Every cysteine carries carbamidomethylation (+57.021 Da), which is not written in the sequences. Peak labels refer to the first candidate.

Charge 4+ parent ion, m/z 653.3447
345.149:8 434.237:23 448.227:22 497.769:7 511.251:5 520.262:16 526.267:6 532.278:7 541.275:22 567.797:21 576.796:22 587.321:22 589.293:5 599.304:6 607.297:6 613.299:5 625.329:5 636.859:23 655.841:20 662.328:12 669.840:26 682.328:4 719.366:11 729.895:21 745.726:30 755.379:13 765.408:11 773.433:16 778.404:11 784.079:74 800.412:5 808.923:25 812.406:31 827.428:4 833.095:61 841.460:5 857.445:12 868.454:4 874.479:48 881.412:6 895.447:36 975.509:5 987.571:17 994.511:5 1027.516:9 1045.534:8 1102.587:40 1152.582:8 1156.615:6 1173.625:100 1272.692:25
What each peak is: 773.433 -> y7 | 874.479 -> y8 | 987.571 -> y9 | 1102.587 -> y10 | 1173.625 -> y11 | 587.321 -> y11++ | 1272.692 -> y12 | 636.859 -> y12++ | 729.895 -> y13++ | 765.408 -> y14++ | 808.923 -> y15++ | 975.509 -> y18++ | 745.726 -> y20+++ | 784.079 -> y21+++ | 833.095 -> y22+++ | 895.447 -> b7 | 448.227 -> b7++ | 994.511 -> b8 | 541.275 -> b9++ | 1152.582 -> b10 | 576.796 -> b10++ | 669.840 -> b11++ | 719.366 -> b12++ | 812.406 -> b14++ | 857.445 -> y8-NH3 | 1156.615 -> y11-NH3 | 800.412 -> y15-NH3++ | 532.278 -> b9-H2O++ | 567.797 -> b10-H2O++ | 520.262 -> int(ERPH)
Likeliest peptide: LFDERPHVSAWVADITSRPSAQK
Conf.: 99%
Theoretical neutral mass: 2609.3350 Da | Precursor error: +5.6 ppm | Taxon: Arabidopsis thaliana

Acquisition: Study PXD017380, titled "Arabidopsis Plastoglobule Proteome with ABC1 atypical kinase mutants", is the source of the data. Organism: Arabidopsis thaliana. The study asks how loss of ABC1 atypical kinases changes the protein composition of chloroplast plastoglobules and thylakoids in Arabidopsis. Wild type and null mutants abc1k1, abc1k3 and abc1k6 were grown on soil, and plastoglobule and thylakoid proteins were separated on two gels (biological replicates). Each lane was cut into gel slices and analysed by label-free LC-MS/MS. Sample conditions: strain: Col-0; time: 2.5 weeks growth; medium: soil, 16 hour photoperiod. Peptides were produced with trypsin as the protease. The experiment used Q Exactive as its mass spectrometer.